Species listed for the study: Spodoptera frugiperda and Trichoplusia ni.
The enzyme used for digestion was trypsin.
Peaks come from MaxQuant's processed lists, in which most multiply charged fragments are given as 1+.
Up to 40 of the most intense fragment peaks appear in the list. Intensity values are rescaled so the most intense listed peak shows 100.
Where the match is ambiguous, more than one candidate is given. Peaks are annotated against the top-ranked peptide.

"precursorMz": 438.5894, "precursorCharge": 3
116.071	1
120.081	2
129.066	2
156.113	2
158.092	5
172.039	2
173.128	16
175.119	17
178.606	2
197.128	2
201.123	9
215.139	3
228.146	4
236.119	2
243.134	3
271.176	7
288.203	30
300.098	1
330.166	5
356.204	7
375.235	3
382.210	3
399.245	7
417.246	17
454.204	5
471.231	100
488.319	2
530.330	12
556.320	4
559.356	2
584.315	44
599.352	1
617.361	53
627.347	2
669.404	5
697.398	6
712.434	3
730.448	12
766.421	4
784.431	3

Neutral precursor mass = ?
Multiplying (m/z − 1.00728) by 3 gives a neutral mass of 1312.746 Da.

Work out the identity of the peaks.
158.092	y1-NH3
173.128	internal LS-CO
175.119	y1
178.606	b3^2+
201.123	internal LS
215.139	internal LE-CO
228.146	b2
236.119	b4^2+
243.134	internal LE
271.176	y2-NH3
288.203	y2
330.166	internal SLE
356.204	b3
417.246	y3
454.204	b4-NH3
471.231	b4
530.330	y4
556.320	a5
584.315	b5
599.352	y5-H2O
617.361	y5
669.404	a6
697.398	b6
712.434	y6-H2O
730.448	y6
766.421	b7-H2O
784.431	b7

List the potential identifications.
RAQDLLSLEIR (secure)

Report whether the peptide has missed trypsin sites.
The chain stayed uncut after R1, which makes 1.

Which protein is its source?
Calcyclin-binding protein (LOC118271747, A0A2H1X061, Spodoptera frugiperda), residues 27 to 37.